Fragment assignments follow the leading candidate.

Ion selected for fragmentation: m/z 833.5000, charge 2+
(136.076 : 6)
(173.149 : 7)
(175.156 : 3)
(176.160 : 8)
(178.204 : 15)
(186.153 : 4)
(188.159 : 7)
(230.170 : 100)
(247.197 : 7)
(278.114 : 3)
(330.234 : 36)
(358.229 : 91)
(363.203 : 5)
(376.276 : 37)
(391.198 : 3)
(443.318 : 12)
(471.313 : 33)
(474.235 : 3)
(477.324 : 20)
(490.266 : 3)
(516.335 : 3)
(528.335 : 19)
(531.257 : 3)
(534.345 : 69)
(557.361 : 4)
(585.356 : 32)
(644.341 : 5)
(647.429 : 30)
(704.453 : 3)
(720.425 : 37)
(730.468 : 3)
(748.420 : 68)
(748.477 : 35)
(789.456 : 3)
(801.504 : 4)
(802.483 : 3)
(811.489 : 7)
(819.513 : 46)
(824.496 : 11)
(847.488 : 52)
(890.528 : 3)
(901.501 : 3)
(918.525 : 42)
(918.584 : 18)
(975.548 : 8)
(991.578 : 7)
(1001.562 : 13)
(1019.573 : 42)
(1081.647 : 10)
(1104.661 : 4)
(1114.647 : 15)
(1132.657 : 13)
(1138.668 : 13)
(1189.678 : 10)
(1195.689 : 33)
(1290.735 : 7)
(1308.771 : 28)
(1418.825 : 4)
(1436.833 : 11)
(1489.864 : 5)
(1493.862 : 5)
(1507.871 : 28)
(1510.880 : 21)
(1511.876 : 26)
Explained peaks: 376.276 is y1, 477.324 is y2, 534.345 is y3, 647.429 is y4, 748.477 is y5, 819.513 is y6, 918.584 is y7, 1081.647 is y8, 1138.668 is y9, 1195.689 is y10, 1308.771 is y11, 358.229 is b1, 471.313 is b2, 528.335 is b3, 585.356 is b4, 748.420 is b5, 847.488 is b6, 918.525 is b7, 1019.573 is b8, 1132.657 is b9, 1189.678 is b10, 1290.735 is b11, 516.335 is y3-H2O, 730.468 is y5-H2O, 801.504 is y6-H2O, 802.483 is y6-NH3, 901.501 is b7-NH3, 1001.562 is b8-H2O, 1114.647 is b9-H2O, 330.234 is a1, 443.318 is a2, 557.361 is a4, 720.425 is a5, 890.528 is a7, 991.578 is a8, 1104.661 is a9, 824.496 is parent-H2O^2+, 278.114 is internal GGY, 391.198 is internal LGGY, 136.076 is imm Y, 230.170 is cleaved tag
Proposed peptide: [+229.1629]-QLGGYVATIGTK[+229.1629]
Conf.: firm, 99%
Competing matches: nothing close
Chemical formula: C70[13C]8H130N16[15N]2O21; Monoisotopic mass: 1664.9867 Da; Precursor mass error: -0.8 ppm; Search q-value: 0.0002

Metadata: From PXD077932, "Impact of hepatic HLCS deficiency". The origin of the sample is Mus musculus. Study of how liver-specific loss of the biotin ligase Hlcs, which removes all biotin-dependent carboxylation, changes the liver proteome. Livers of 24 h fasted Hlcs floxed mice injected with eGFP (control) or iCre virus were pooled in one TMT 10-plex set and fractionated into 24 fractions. Proteolysis: trypsin. The mass spectrometer used was Orbitrap Fusion Lumos, with HCD as the fragmentation method.